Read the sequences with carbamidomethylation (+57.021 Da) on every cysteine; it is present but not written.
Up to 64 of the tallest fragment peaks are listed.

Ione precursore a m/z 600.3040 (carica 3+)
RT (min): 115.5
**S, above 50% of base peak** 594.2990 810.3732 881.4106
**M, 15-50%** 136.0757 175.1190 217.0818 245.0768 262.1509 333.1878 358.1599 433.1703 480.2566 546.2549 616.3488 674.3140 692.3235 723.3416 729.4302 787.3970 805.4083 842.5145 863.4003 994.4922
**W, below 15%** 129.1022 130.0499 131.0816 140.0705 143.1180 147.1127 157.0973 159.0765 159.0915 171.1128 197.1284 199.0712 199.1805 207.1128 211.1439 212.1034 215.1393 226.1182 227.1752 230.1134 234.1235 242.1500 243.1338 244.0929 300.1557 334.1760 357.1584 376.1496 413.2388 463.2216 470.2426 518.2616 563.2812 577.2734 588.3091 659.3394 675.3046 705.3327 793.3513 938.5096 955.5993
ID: QTYGLELIASENFASR
Match confidence: 99%
Calculated mass: 1797.8897 Da | Error: +0.2 ppm | Bond coverage: 12 of 15 | Neutral mass: 1797.890 Da | Order not shown by the fragments: Q1-T2, Y3-L5
Ions assigned:
- y1, 175.1190
- y2, 262.1509
- y3, 333.1878
- y4, 480.2566
- y5, 594.2990
- y6, 723.3416
- y7, 810.3732
- y8, 881.4106
- y9, 994.4922
- b2, 230.1134
- b5, 563.2812
- b6, 692.3235
- b7, 805.4083
- y5-NH3, 577.2734
- y6-H2O, 705.3327
- y7-NH3, 793.3513
- y8-H2O, 863.4003
- b2-H2O, 212.1034
- b3-NH3, 376.1496
- b4-NH3, 433.1703
- b5-NH3, 546.2549
- b6-H2O, 674.3140
- b6-NH3, 675.3046
- b7-H2O, 787.3970
- internal-AS-CO, 131.0816
- internal-GL-CO, 143.1180
- internal-AS, 159.0765
- internal-GL, 171.1128
- internal-SE-H2O, 199.0712
- internal-LI-CO, 199.1805
- internal-LE-CO, 215.1393
- internal-SE, 217.0818
- internal-LI, 227.1752
- internal-LE, 243.1338
- internal-EN, 244.0929
- internal-GLE, 300.1557
- internal-YGL, 334.1760
- internal-GLEL, 413.2388
- internal-YGLE, 463.2216
- imm Y, 136.0757

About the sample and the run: The sample comes from Dicentrarchus labrax. Digestion protease: trypsin. Analysis was carried out on Q Exactive.